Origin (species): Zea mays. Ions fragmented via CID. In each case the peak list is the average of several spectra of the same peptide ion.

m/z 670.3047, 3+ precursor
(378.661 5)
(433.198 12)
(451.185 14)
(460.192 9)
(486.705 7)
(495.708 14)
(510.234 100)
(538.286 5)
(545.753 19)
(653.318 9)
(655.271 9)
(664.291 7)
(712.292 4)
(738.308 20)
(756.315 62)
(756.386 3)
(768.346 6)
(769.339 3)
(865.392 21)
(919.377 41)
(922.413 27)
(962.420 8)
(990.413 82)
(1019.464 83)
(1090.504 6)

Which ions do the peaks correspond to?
{"538.286": "y4", "653.318": "y5 +D", "768.346": "y6 +D", "865.392": "y7 +P", "433.198": "y7++", "922.413": "y8 +G", "1019.464": "y9 +P", "510.234": "y9++", "1090.504": "y10 +A", "545.753": "y10++", "655.271": "b6", "756.315": "b7 +T", "378.661": "b7++", "919.377": "b8 +Y", "460.192": "b8++", "990.413": "b9 +A", "495.708": "b9++", "738.308": "b7-H2O", "451.185": "b8-H2O++", "486.705": "b9-H2O++", "962.420": "a9", "664.291": "parent-H2O+++", "769.339": "y6 isotope"}

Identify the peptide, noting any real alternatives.
RNPGDDTYAPGPDDTVYR (0.99)

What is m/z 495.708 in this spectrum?
That's b9++ at m/z 495.708, in other words the first 9 residues (RNPGDDTYA), charge 2+.